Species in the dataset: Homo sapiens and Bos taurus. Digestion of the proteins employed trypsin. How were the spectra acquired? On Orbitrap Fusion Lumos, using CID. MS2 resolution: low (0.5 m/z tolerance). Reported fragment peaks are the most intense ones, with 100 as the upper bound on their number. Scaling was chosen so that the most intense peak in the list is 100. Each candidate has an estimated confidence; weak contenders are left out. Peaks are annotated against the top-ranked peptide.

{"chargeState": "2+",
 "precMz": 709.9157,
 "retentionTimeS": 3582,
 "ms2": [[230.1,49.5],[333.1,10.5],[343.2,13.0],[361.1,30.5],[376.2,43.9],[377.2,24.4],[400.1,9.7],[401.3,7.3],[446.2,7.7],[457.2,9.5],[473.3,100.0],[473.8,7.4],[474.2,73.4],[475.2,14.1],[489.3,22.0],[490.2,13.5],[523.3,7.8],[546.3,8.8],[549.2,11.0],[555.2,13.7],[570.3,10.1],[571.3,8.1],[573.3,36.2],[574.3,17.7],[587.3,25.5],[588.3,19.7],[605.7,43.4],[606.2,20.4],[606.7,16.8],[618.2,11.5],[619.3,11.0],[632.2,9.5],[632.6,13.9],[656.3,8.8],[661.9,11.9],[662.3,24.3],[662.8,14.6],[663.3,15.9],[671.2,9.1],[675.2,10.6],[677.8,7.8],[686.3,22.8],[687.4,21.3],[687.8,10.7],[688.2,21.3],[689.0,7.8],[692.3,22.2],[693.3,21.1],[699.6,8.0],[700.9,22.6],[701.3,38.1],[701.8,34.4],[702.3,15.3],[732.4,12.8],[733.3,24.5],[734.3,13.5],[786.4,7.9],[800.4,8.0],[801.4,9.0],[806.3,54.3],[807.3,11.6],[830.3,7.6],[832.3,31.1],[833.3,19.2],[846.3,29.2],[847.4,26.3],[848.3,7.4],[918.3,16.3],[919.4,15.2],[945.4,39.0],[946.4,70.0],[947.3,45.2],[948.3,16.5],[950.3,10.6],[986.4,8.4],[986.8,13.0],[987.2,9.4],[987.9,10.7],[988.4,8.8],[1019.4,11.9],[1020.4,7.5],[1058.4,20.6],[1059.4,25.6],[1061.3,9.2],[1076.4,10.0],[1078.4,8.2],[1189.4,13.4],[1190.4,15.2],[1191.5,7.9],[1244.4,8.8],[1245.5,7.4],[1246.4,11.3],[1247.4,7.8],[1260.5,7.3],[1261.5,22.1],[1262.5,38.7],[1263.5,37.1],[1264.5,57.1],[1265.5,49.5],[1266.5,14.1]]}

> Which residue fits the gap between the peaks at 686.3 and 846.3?
The gap comes to 160.0. The residue that fits is cysteine (C) with carbamidomethylation, residue mass 160.0.

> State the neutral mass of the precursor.
The calculation (m/z − 1.00728) × 2 returns 1417.817 Da.

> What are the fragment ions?
* 333.1 = a1
* 361.1 = b1
* 376.2 = y1
* 446.2 = a2
* 473.3 = y2
* 555.2 = b3-H2O
* 570.3 = y3-NH3
* 573.3 = b3
* 574.3 = b3 isotope
* 587.3 = y3
* 686.3 = y4
* 701.3 = prec-H2O++
* 701.8 = prec-NH3++
* 733.3 = b4
* 734.3 = b4 isotope
* 832.3 = b5
* 833.3 = b5 isotope
* 846.3 = y5
* 945.4 = y6
* 946.4 = b6
* 947.3 = b6 isotope
* 1058.4 = y7

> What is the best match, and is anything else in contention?
(+229.16)-MIVC(+57.02)VNPK(+229.16)
Confidence: 0.99

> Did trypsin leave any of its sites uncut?
None were missed.

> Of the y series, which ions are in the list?
y1, y2, y3, y4, y5, y6 and y7.

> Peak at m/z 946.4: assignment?
The m/z 946.4 peak is b6, meaning the first 6 residues (MIVCVN), charge 1+.